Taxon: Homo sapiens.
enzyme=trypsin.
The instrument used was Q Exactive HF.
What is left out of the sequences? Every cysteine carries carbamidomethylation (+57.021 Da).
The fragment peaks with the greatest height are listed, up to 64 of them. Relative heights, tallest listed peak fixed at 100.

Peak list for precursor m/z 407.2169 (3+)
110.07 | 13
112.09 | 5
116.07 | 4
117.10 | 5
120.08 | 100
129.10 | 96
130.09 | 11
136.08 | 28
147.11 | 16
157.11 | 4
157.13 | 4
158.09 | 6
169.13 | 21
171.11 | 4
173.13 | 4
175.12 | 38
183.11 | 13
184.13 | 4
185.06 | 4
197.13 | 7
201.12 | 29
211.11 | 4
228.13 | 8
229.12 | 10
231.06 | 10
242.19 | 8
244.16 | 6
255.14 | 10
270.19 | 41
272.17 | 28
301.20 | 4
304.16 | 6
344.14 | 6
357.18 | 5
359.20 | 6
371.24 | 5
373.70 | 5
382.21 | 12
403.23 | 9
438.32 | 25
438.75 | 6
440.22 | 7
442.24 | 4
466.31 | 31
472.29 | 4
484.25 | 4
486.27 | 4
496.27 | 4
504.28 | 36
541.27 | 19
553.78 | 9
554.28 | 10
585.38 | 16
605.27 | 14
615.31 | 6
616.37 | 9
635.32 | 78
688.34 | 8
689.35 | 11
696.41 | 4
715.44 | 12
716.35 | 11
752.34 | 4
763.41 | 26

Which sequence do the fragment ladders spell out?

Precursor record: m/z 407.2169 | charge 3+ | neutral mass 1218.629 Da.

y-ion series, C-terminus onward, starting at 19.018 (water plus a proton):
y1 175.12: +156.10 = R
y2 304.16: +129.04 = E
y3 403.23: +99.07 = V
y4 504.28: +101.05 = T
y5 635.32: +131.04 = M
y6 763.41: +128.09 = K
Subtract the last y ion from the whole peptide (MH+): 456.23 = a gap that this step does not resolve

Combined: [gap 456.23]KMTVER. These steps give only the mass of each gap.

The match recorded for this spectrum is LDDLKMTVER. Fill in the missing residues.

LDDL weighs 456.222, for the gap of 456.23.
Calculated mass 1218.628 Da; observed 1218.629 Da.

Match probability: 0.99
Peak labels:
112.09  immonium R-NH3
157.11  y1-H2O
158.09  y1-NH3
175.12  y1
201.12  a2
211.11  b2-H2O
229.12  b2
304.16  y2
373.70  y6-NH3++
382.21  y6++
403.23  y3
438.75  y7++
486.27  y4-H2O
496.27  y8++
504.28  y4
553.78  y9++
554.28  y9++ M+1
635.32  y5
763.41  y6